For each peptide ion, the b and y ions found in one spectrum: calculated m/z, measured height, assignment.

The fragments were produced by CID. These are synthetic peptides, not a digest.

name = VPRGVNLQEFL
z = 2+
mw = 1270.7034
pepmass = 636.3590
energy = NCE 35
No., ProductMz, abundance, label
1, 255.16, 1, b5²⁺
2, 279.17, 23, y2
3, 312.18, 3, b6²⁺
4, 353.23, 3, b3
5, 368.73, 1, b7²⁺
6, 408.21, 4, y3
7, 410.25, 3, b4
8, 432.76, 4, b8²⁺
9, 497.28, 34, b9²⁺
10, 509.32, 11, b5
11, 536.27, 8, y4
12, 538.30, 1, y9²⁺
13, 570.81, 100, b10²⁺
14, 586.82, 15, y10²⁺
15, 623.36, 8, b6
16, 649.36, 3, y5
17, 736.45, 19, b7
18, 763.40, 3, y6
19, 864.51, 32, b8
20, 919.49, 3, y8
21, 993.55, 45, b9
22, 1075.59, 1, y9
23, 1140.62, 2, b10
24, 1172.64, 1, y10

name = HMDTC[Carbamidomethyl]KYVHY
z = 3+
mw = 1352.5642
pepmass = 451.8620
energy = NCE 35
No., ProductMz, abundance, label
1, 135.06, 1, b2²⁺
2, 182.08, 17, y1
3, 243.09, 2, b4²⁺
4, 269.11, 16, b2
5, 291.14, 3, y4²⁺
6, 319.14, 11, y2
7, 323.11, 1, b5²⁺
8, 355.19, 5, y5²⁺
9, 384.13, 30, b3
10, 387.16, 6, b6²⁺
11, 418.21, 7, y3
12, 435.20, 7, y6²⁺
13, 468.69, 7, b7²⁺
14, 485.73, 68, y7²⁺
15, 518.22, 18, b8²⁺
16, 543.24, 7, y8²⁺
17, 581.27, 21, y4
18, 586.75, 100, b9²⁺
19, 608.76, 13, y9²⁺
20, 645.21, 9, b5
21, 709.37, 7, y5
22, 773.31, 6, b6
23, 869.40, 1, y6
24, 936.37, 1, b7
25, 970.45, 1, y7
26, 1035.44, 3, b8
27, 1085.47, 1, y8

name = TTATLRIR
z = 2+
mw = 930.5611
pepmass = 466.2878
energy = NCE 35
No., ProductMz, abundance, label
1, 175.12, 24, y1
2, 203.10, 8, b2
3, 274.14, 1, b3
4, 279.20, 1, y4²⁺
5, 288.20, 9, y2
6, 322.69, 1, b6²⁺
7, 329.72, 5, y5²⁺
8, 365.24, 17, y6²⁺
9, 375.19, 4, b4
10, 379.23, 1, b7²⁺
11, 415.76, 19, y7²⁺
12, 444.30, 100, y3
13, 488.27, 1, b5
14, 557.39, 6, y4
15, 644.37, 15, b6
16, 658.44, 7, y5
17, 729.47, 18, y6
18, 757.46, 20, b7
19, 830.52, 1, y7

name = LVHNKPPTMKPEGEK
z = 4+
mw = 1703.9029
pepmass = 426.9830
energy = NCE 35
No., ProductMz, abundance, label
1, 147.11, 4, y1
2, 167.09, 1, y3²⁺
3, 198.12, 1, b5³⁺
4, 213.16, 18, b2
5, 230.47, 1, b6³⁺
6, 231.61, 1, y4²⁺
7, 262.83, 1, b7³⁺
8, 273.47, 1, y7³⁺
9, 276.16, 1, y2
10, 280.14, 10, y5²⁺
11, 296.68, 6, b5²⁺
12, 307.16, 1, y8³⁺
13, 333.18, 6, y3
14, 339.51, 5, y9³⁺
15, 340.19, 1, b9³⁺
16, 344.19, 2, y6²⁺
17, 345.21, 11, b6²⁺
18, 350.22, 17, b3
19, 371.86, 100, y10³⁺
20, 393.73, 4, b7²⁺
21, 414.56, 9, y11³⁺
22, 415.24, 10, b11³⁺
23, 452.57, 40, y12³⁺
24, 458.25, 2, b12³⁺
25, 460.23, 8, y8²⁺
26, 462.22, 3, y4
27, 464.26, 5, b4
28, 477.26, 3, b13³⁺
29, 508.76, 39, y9²⁺
30, 509.78, 19, b9²⁺
31, 520.27, 21, b14³⁺
32, 531.28, 41, y14³⁺
33, 557.28, 35, y10²⁺
34, 559.27, 10, y5
35, 592.36, 16, b5
36, 621.33, 5, y11²⁺
37, 622.35, 1, b11²⁺
38, 678.35, 11, y12²⁺
39, 686.87, 1, b12²⁺
40, 687.37, 2, y6
41, 689.41, 1, b6
42, 715.38, 1, b13²⁺
43, 746.88, 1, y13²⁺
44, 779.91, 1, b14²⁺
45, 796.42, 1, y14²⁺
46, 818.41, 2, y7
47, 887.51, 1, b8
48, 919.46, 1, y8
49, 1016.51, 1, y9
50, 1018.55, 1, b9
51, 1113.56, 1, y10

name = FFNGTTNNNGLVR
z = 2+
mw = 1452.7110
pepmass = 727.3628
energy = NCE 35
No., ProductMz, abundance, label
1, 274.19, 18, y2
2, 295.14, 17, b2
3, 387.27, 6, y3
4, 409.19, 15, b3
5, 444.24, 27, y8²⁺
6, 444.29, 27, y4
7, 466.21, 8, b4
8, 494.76, 4, y9²⁺
9, 523.27, 4, y10²⁺
10, 558.34, 27, y5
11, 567.26, 9, b5
12, 580.29, 97, y11²⁺
13, 653.83, 19, y12²⁺
14, 668.30, 8, b6
15, 672.38, 38, y6
16, 782.35, 7, b7
17, 786.42, 57, y7
18, 887.47, 100, y8
19, 896.39, 8, b8
20, 988.52, 39, y9
21, 1010.43, 9, b9
22, 1045.54, 67, y10
23, 1067.45, 2, b10
24, 1159.58, 43, y11
25, 1180.54, 5, b11
26, 1279.61, 13, b12
27, 1306.65, 1, y12

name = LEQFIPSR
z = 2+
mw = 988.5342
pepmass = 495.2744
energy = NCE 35
No., ProductMz, abundance, label
1, 175.12, 1, y1
2, 236.65, 1, y4²⁺
3, 243.13, 22, b2
4, 262.15, 2, y2
5, 359.20, 100, y3
6, 371.19, 22, b3
7, 374.21, 42, y6²⁺
8, 438.73, 4, y7²⁺
9, 472.29, 25, y4
10, 518.26, 15, b4
11, 619.36, 44, y5
12, 631.34, 55, b5
13, 728.40, 1, b6
14, 747.41, 50, y6
15, 815.43, 1, b7
16, 876.46, 1, y7

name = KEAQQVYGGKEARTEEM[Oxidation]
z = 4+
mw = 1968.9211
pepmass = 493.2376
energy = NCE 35
No., ProductMz, abundance, label
1, 165.09, 1, b3²⁺
2, 166.05, 4, y1
3, 258.14, 1, b2
4, 329.18, 41, b3
5, 356.17, 1, y9³⁺
6, 363.86, 1, b10³⁺
7, 375.17, 1, y10³⁺
8, 457.24, 12, b4
9, 462.55, 4, y12³⁺
10, 525.19, 2, y4
11, 533.75, 3, y9²⁺
12, 545.29, 1, b10²⁺
13, 571.60, 1, y15³⁺
14, 585.30, 58, b5
15, 609.81, 4, b11²⁺
16, 614.62, 1, y16³⁺
17, 643.79, 100, y11²⁺
18, 681.29, 1, y5
19, 684.37, 30, b6
20, 693.32, 25, y12²⁺
21, 723.38, 1, b13²⁺
22, 752.32, 1, y6
23, 757.35, 2, y13²⁺
24, 821.38, 1, y14²⁺
25, 847.43, 1, b7
26, 881.37, 1, y7
27, 904.45, 1, b8
28, 921.42, 1, y16²⁺
29, 961.47, 1, b9
30, 1066.48, 1, y9
31, 1089.57, 1, b10
32, 1123.50, 1, y10

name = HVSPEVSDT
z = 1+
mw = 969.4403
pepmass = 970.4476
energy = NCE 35
No., ProductMz, abundance, label
1, 322.12, 1, y3
2, 324.17, 7, b3
3, 421.19, 7, y4
4, 421.22, 7, b4
5, 550.24, 15, y5
6, 550.26, 15, b5
7, 647.29, 95, y6
8, 649.33, 45, b6
9, 734.32, 98, y7
10, 736.36, 17, b7
11, 833.39, 15, y8
12, 851.39, 100, b8

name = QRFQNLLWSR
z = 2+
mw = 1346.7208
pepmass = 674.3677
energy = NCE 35
No., ProductMz, abundance, label
1, 262.15, 14, y2
2, 285.17, 18, b2
3, 337.67, 2, b5²⁺
4, 337.70, 2, y5²⁺
5, 394.21, 4, b6²⁺
6, 394.72, 4, y6²⁺
7, 432.24, 12, b3
8, 448.23, 42, y3
9, 450.76, 3, b7²⁺
10, 532.29, 4, y8²⁺
11, 543.80, 16, b8²⁺
12, 560.29, 21, b4
13, 561.31, 61, y4
14, 587.31, 17, b9²⁺
15, 610.34, 27, y9²⁺
16, 674.34, 1, b5
17, 674.40, 1, y5
18, 787.42, 30, b6
19, 788.44, 52, y6
20, 900.51, 100, b7
21, 916.50, 26, y7
22, 1063.57, 84, y8
23, 1086.58, 33, b8
24, 1173.62, 40, b9
25, 1219.67, 6, y9

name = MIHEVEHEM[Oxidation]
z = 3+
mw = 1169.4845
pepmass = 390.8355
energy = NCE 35
No., ProductMz, abundance, label
1, 166.05, 6, y1
2, 191.60, 1, b3²⁺
3, 245.13, 3, b2
4, 281.10, 1, y4²⁺
5, 295.10, 4, y2
6, 305.65, 2, b5²⁺
7, 330.64, 3, y5²⁺
8, 370.18, 35, b6²⁺
9, 382.19, 4, b3
10, 395.16, 1, y6²⁺
11, 432.15, 7, y3
12, 438.71, 14, b7²⁺
13, 463.69, 54, y7²⁺
14, 503.23, 24, b8²⁺
15, 511.23, 22, b4
16, 520.23, 100, y8²⁺
17, 561.20, 15, y4
18, 610.30, 1, b5
19, 660.27, 5, y5
20, 739.34, 1, b6
21, 789.31, 7, y6
22, 876.40, 1, b7
23, 926.37, 1, y7

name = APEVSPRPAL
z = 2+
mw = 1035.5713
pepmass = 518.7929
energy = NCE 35
No., ProductMz, abundance, label
1, 169.10, 9, b2
2, 203.14, 1, y2
3, 277.18, 5, y5²⁺
4, 298.14, 25, b3
5, 300.19, 11, y3
6, 320.69, 3, y6²⁺
7, 369.20, 17, b7²⁺
8, 370.23, 3, y7²⁺
9, 397.21, 24, b4
10, 417.73, 2, b8²⁺
11, 434.75, 2, y8²⁺
12, 453.25, 11, b9²⁺
13, 456.29, 6, y4
14, 483.27, 100, y9²⁺
15, 484.24, 16, b5
16, 553.35, 58, y5
17, 581.29, 1, b6
18, 640.38, 81, y6
19, 737.39, 6, b7
20, 739.45, 36, y7
21, 868.49, 25, y8
22, 905.48, 1, b9
23, 965.54, 1, y9

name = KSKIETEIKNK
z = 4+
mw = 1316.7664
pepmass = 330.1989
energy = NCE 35
No., ProductMz, abundance, label
1, 131.08, 1, y2²⁺
2, 147.11, 2, y1
3, 153.11, 1, b4³⁺
4, 168.12, 1, y4³⁺
5, 172.62, 1, b3²⁺
6, 195.13, 1, y3²⁺
7, 196.12, 1, b5³⁺
8, 211.13, 1, y5³⁺
9, 216.13, 1, b2
10, 229.16, 1, b4²⁺
11, 229.81, 1, b6³⁺
12, 244.81, 1, y6³⁺
13, 251.67, 100, y4²⁺
14, 261.16, 5, y2
15, 272.82, 1, b7³⁺
16, 287.83, 1, y7³⁺
17, 310.51, 1, b8³⁺
18, 325.52, 1, y8³⁺
19, 344.21, 1, b6²⁺
20, 344.23, 1, b3
21, 353.21, 1, b9³⁺
22, 366.72, 6, y6²⁺
23, 368.22, 3, y9³⁺
24, 389.25, 6, y3
25, 397.23, 44, y10³⁺
26, 408.73, 8, b7²⁺
27, 431.24, 4, y7²⁺
28, 457.31, 1, b4
29, 465.27, 1, b8²⁺
30, 487.78, 4, y8²⁺
31, 502.33, 1, y4
32, 529.32, 1, b9²⁺
33, 586.34, 1, b10²⁺
34, 586.36, 1, b5
35, 631.38, 1, y5
36, 732.43, 1, y6

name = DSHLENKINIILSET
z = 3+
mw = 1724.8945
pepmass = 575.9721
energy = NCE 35
No., ProductMz, abundance, label
1, 203.07, 1, b2
2, 227.11, 1, b4²⁺
3, 249.11, 6, y2
4, 336.14, 3, y3
5, 340.13, 5, b3
6, 412.70, 4, b7²⁺
7, 449.22, 3, y4
8, 453.21, 5, b4
9, 469.24, 11, b8²⁺
10, 515.81, 43, y9²⁺
11, 526.26, 8, b9²⁺
12, 562.31, 6, y5
13, 572.83, 1, y10²⁺
14, 582.80, 10, b10²⁺
15, 637.35, 1, y11²⁺
16, 639.35, 23, b11²⁺
17, 675.39, 2, y6
18, 695.89, 31, b12²⁺
19, 696.29, 29, b6
20, 739.40, 23, b13²⁺
21, 789.44, 1, y7
22, 803.93, 100, b14²⁺
23, 805.94, 2, y14²⁺
24, 824.39, 7, b7
25, 902.52, 3, y8
26, 937.47, 1, b8
27, 1030.61, 3, y9
28, 1051.52, 1, b9
29, 1164.60, 1, b10
30, 1277.68, 1, b11

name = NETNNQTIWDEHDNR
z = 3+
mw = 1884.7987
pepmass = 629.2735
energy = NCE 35
No., ProductMz, abundance, label
1, 244.09, 8, b2
2, 271.13, 1, y4²⁺
3, 289.16, 6, y2
4, 335.65, 1, y5²⁺
5, 345.14, 1, b3
6, 393.16, 3, y6²⁺
7, 404.19, 1, y3
8, 459.18, 1, b4
9, 486.20, 6, y7²⁺
10, 541.25, 2, y4
11, 542.74, 8, y8²⁺
12, 573.23, 1, b5
13, 593.27, 7, y9²⁺
14, 657.30, 4, y10²⁺
15, 670.29, 2, y5
16, 701.28, 1, b6
17, 714.32, 8, y11²⁺
18, 771.34, 28, y12²⁺
19, 785.32, 2, y6
20, 799.33, 5, b13²⁺
21, 802.33, 1, b7
22, 821.86, 100, y13²⁺
23, 856.35, 1, b14²⁺
24, 886.39, 2, y14²⁺
25, 915.42, 1, b8
26, 971.40, 3, y7
27, 1084.48, 1, y8
28, 1101.50, 1, b9
29, 1185.53, 1, y9
30, 1216.52, 1, b10